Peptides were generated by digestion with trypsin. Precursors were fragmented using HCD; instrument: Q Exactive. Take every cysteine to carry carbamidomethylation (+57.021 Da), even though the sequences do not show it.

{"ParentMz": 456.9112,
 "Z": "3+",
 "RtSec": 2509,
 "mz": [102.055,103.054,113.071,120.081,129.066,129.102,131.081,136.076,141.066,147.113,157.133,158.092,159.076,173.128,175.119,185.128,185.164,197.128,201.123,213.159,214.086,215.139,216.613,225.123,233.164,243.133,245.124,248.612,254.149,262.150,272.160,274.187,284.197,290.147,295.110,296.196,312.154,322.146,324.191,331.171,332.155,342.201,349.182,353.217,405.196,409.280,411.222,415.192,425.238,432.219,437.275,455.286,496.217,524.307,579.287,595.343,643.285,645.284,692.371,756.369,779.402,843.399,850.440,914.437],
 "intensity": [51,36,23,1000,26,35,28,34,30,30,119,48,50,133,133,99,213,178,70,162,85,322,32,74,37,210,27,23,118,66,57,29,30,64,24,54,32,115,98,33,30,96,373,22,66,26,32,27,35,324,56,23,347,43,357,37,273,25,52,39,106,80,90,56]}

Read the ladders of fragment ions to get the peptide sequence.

Since the precursor at m/z 456.9112 has charge 3+, its neutral mass is 1367.712 Da.

We read the y series from the C-terminus, starting from water plus a proton (19.018):
y1 175.119: +156.101 = R
y2 262.150: +87.031 = S
y3 349.182: +87.032 = S
y4 496.217: +147.035 = M(+15.99)
y5 643.285: +147.068 = F
y6 756.369: +113.084 = L/I
y7 843.399: +87.030 = S
y8 914.437: +71.038 = A
Final y -> MH+: 454.28 = a gap that this step does not resolve

Stepping through the b ions from the N-terminus, beginning from a proton (1.007):
b2 243.133: +242.126 = a gap consistent with E + L/I, or K + N
b3 342.201: +99.068 = V
b4 455.286: +113.085 = L/I

Reading, N- to C-terminus: <242.126>VLASLFM[Oxidation]SSR (unresolved stretches are given as masses). L stands for leucine or isoleucine, which have the same mass.

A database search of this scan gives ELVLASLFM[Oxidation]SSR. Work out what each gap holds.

242.126 = EL (calculated 242.127)
Its calculated mass is 1367.712 Da, and the precursor gives 1367.712.

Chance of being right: 0.99
Peaks accounted for: y1 = 175.119 | y2 = 262.150 | y3 = 349.182 | y4 = 496.217 | y4^2 = 248.612 | y5 = 643.285 | y5^2 = 322.146 | y6 = 756.369 | y7 = 843.399 | y8 = 914.437 | b2 = 243.133 | b3 = 342.201 | b4 = 455.286 | y1-NH3 = 158.092 | y2-NH3 = 245.124 | y3-H2O = 331.171 | y3-NH3 = 332.155 | y4-CH4SO = 432.219 | y4-CH4SO^2 = 216.613 | y5-CH4SO = 579.287 | y5-CH4SO^2 = 290.147 | y6-CH4SO = 692.371 | y7-CH4SO = 779.402 | y8-CH4SO = 850.440 | b2-H2O = 225.123 | b3-H2O = 324.191 | b4-H2O = 437.275 | b6-H2O = 595.343 | a1 = 102.055 | a2 = 215.139 | int(AS-CO) = 131.081 | int(AS-H2O) = 141.066 | int(LA-CO) = 157.133 | int(AS) = 159.076 | int(SL-CO) = 173.128 | int(LA) = 185.128 | int(LV-CO) = 185.164 | int(SL) = 201.123 | int(LV) = 213.159 | int(LAS-H2O) = 254.149 | int(LAS) = 272.160 | int(VLA) = 284.197 | int(FM[Oxidation]) = 295.110 | F immonium = 120.081